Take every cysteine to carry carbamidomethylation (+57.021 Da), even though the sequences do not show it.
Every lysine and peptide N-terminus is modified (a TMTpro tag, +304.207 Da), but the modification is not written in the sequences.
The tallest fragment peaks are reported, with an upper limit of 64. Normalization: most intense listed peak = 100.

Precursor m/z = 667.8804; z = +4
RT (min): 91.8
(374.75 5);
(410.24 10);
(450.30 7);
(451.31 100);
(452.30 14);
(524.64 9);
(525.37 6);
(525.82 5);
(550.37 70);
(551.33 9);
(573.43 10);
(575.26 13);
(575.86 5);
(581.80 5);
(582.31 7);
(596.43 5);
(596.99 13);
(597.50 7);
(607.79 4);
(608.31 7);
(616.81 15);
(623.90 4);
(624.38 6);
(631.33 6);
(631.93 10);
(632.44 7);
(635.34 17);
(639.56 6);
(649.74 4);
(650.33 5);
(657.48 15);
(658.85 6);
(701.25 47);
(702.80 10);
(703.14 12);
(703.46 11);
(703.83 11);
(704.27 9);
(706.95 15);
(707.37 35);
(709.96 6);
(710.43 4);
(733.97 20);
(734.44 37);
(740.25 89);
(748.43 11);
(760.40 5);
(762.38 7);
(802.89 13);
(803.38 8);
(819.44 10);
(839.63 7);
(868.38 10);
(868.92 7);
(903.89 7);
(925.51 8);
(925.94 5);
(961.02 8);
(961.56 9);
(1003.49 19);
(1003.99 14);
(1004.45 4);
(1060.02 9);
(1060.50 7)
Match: TNDIAGDGTTTATVLAQALVK
Reliability: almost certain
Modifications: only the fixed ones; Monoisotopic mass: 2667.4940 Da; Backbone bonds with an ion: 13 of 20; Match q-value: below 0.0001; Protein match: Chaperonin GroEL (groEL, A0A291QDT9); Location: 80-100; Observed mass: 2667.492 Da
Peak identities: 451.31 y1 | 452.30 y1 13C | 550.37 y2 | 551.33 y2 13C | 573.43 y8^2+ | 616.81 b10-18^2+ | 623.90 y9^2+ | 635.34 b3 | 702.80 b12-18^2+ | 709.96 y11^2+ | 734.44 y4 | 748.43 b4 | 760.40 y12^2+ | 762.38 b13^2+ | 819.44 b5 | 839.63 y14^2+ | 868.38 b15^2+ | 925.51 y16^2+ | 961.02 y17^2+ | 1003.49 b18^2+ | 1060.02 b19^2+

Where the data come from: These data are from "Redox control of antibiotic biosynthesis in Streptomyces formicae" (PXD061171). Sample from Streptomyces formicae. Recorded for this sample: material: whole-cell biomass; medium: SFM agar; time: 5 days growth. The proteins were cleaved with trypsin. Note that the data were acquired on Orbitrap Eclipse with CID fragmentation. Fragment tolerance: 0.5 m/z.